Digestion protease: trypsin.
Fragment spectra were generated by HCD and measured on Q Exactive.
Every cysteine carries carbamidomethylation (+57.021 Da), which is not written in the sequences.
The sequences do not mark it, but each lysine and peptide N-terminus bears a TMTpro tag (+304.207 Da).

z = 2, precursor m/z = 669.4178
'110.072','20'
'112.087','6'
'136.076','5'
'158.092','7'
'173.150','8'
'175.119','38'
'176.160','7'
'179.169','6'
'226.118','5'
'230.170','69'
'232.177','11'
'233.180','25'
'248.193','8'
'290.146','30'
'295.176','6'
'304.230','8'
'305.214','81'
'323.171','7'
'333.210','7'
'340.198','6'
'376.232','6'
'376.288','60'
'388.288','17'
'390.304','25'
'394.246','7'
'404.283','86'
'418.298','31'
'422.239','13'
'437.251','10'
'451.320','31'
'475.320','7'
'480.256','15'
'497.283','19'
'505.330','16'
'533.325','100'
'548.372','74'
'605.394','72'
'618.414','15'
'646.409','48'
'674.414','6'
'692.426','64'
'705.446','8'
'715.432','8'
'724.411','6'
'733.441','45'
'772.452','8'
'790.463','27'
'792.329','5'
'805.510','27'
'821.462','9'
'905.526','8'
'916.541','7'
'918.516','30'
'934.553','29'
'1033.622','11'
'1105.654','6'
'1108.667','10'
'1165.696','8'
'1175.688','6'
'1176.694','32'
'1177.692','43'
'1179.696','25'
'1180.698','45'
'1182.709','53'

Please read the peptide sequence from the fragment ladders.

The neutral mass calculated from the precursor m/z 669.4178 and charge 2+ is 1336.821 Da.

y ladder (C-terminus first), start = water + proton (19.018):
y1 451.320: +432.302 = K(+304.21)
y2 548.372: +97.052 = P
y3 605.394: +57.022 = G
y4 692.426: +87.032 = S
y5 805.510: +113.084 = L/I
y6 934.553: +129.043 = E
The gap from the last y ion to the whole peptide (MH+) is 403.28, which corresponds to V with the terminal +304.21

b ions read from the N-terminal end; the starting point is a proton (1.007):
b1 404.283: +403.276 = V with the terminal +304.21
b2 533.325: +129.042 = E
b3 646.409: +113.084 = L/I
b4 733.441: +87.032 = S
b5 790.463: +57.022 = G
From the end of the b ladder to the whole peptide (MH+, less water): 529.35 = tentatively K(+304.21) + P, order unknown

For the matched peptide, VELSGPK, the calculated mass is 1336.821 Da. Telling L from I takes more than these masses.

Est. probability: 99%
Annotation:
ion	m/z
b2	533.325
b1	404.283
tag ion	305.214
y2	548.372
y3	605.394
y4	692.426
a1	376.288
b3	646.409
b4	733.441
y1	451.320
y6	934.553
y5	805.510
b5	790.463
a2	505.330
a3	618.414
b4-H2O	715.432
b5-H2O	772.452
a4	705.446
y6-H2O	916.541
y4-H2O	674.414